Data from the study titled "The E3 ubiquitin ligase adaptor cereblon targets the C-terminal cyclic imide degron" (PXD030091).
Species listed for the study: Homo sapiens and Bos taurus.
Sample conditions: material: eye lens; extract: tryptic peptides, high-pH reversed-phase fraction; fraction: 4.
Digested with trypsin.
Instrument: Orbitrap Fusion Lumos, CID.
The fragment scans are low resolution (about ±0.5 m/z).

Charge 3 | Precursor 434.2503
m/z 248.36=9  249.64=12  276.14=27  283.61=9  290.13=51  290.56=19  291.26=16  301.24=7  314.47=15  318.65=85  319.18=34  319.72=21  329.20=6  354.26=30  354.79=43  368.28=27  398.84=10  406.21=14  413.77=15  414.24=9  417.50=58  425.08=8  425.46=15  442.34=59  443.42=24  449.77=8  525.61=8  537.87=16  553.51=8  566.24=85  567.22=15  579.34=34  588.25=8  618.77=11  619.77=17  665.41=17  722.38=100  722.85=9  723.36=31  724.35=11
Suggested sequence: [+229.1629]-VIHGVYMPR
Confidence in the match: 99%
Lower-ranked matches: none
Modified residues: a TMT 6/10/11-plex tag on the N-terminus
Elemental formula: C57[13C]4H98N15[15N]O13S
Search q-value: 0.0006
Protein: Lengsin (LGSN, F1MZE0)
Residues: 178-186
Organism: Bos taurus
Marked peaks: 283.61 y4++, 290.13 b3++, 301.24 a1, 318.65 b4++, 329.20 b1, 368.28 b5++, 442.34 b2, 443.42 b2 isotope, 449.77 b6++, 566.24 y4, 567.22 y4 isotope, 579.34 b3, 665.41 y5, 722.38 y6